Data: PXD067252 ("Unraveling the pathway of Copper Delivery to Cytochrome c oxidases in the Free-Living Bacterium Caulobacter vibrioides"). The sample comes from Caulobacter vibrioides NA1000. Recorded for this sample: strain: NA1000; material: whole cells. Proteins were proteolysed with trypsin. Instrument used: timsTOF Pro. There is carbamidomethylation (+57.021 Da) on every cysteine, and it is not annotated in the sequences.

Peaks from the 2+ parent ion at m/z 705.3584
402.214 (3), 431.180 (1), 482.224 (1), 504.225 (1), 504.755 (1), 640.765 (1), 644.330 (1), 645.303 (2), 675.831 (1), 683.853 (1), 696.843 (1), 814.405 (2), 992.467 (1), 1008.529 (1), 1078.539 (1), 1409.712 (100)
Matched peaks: 1409.712 is prec; 402.214 is b4; 814.405 is y8; 504.755 is y10 2+; 1008.529 is y10; 696.843 is prec-NH3 2+
Possible peptides:
* ASSRPPPPATDSAR (confidence 60%)